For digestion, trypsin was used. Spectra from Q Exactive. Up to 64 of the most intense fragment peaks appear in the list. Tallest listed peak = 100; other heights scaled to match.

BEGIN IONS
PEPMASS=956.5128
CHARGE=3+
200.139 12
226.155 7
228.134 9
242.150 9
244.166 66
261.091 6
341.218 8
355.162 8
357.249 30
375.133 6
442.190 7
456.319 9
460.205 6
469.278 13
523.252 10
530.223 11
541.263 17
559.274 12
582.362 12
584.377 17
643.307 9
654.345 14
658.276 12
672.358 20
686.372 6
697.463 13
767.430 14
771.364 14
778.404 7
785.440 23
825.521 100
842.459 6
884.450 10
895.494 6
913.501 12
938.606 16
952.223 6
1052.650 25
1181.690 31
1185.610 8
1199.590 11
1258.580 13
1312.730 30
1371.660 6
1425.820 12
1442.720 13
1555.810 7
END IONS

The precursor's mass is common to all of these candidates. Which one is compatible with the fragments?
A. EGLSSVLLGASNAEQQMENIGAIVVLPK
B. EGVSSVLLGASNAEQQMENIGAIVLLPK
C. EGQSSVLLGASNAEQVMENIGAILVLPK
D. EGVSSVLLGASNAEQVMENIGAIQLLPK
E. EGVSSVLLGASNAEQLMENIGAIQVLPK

E, that is, EGVSSVLLGASNAEQLMENIGAIQVLPK. Matching the b and y ions to the spectrum gives 4 for A, 11 for B, 3 for C, 11 for D and 20 for E.

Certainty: 99%
What each peak is: 200.139 = internal NI-CO; 226.155 = y2-H2O; 228.134 = internal NI; 242.150 = internal QL; 244.166 = y2; 261.091 = internal ME; 341.218 = internal IQV; 355.162 = b4-H2O; 357.249 = y3; 375.133 = internal MEN; 442.190 = b5-H2O; 456.319 = y4; 460.205 = b5; 541.263 = b6-H2O; 559.274 = b6; 584.377 = y5; 654.345 = b7-H2O; 672.358 = b7; 697.463 = y6; 767.430 = b8-H2O; 785.440 = b8; 825.521 = y8; 842.459 = b9; 895.494 = b10-H2O; 913.501 = b10; 938.606 = y9; 1052.650 = y10; 1181.690 = y11; 1185.610 = b13; 1312.730 = y12; 1425.820 = y13; 1442.720 = b15; 1555.810 = b16